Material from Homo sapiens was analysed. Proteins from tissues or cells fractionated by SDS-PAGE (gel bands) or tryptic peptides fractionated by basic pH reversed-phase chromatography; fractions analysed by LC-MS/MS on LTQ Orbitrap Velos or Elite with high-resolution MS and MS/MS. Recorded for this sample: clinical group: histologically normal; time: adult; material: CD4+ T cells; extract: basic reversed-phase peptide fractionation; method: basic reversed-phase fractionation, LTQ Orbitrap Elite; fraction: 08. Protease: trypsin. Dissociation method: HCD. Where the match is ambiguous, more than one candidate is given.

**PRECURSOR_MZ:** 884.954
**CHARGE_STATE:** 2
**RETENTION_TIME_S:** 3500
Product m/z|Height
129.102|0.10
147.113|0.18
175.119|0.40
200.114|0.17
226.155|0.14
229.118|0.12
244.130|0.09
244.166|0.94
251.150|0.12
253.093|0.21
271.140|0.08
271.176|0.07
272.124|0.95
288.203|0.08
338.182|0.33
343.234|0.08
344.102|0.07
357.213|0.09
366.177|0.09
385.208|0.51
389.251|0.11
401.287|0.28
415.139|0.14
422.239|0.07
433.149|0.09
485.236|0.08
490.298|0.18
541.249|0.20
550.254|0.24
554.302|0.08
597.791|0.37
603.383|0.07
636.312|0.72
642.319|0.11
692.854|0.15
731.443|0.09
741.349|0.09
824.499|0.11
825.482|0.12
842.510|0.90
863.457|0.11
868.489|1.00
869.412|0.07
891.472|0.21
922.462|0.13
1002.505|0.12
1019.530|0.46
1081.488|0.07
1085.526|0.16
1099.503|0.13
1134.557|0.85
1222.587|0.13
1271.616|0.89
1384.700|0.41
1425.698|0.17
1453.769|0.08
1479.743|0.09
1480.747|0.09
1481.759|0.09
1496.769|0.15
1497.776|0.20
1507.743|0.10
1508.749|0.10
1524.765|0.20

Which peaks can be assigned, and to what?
{"175.119": "y1", "244.130": "a2", "251.150": "int LH", "253.093": "int HD", "271.176": "y2-NH3", "272.124": "b2", "288.203": "y2", "357.213": "a3", "366.177": "int LHD", "385.208": "b3", "389.251": "y3", "490.298": "y4", "603.383": "y5", "636.312": "y10++", "692.854": "y11++", "731.443": "y6", "741.349": "b12++", "891.472": "y7", "1002.505": "y8-NH3", "1019.530": "y8", "1134.557": "y9", "1271.616": "y10", "1384.700": "y11", "1480.747": "y12-NH3", "1481.759": "y12-NH3 M+1", "1497.776": "y12"}

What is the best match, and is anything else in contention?
[Carbamyl]-DLLLHDQC[Carbamidomethyl]QITTLR
Reliability: very strong, 99%
Other possibilities: n/a

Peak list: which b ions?
b2, b3 and b12.

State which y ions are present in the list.
y1, y2, y3, y4, y5, y6, y7, y8, y9, y10, y11 and y12.

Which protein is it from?
NLR family member X1 (NLRX1, Q86UT6), residues 772 to 785.

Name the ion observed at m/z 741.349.
Identity of m/z 741.349: b12++ - the first 12 residues (DLLLHDQCQITT), charge 2+.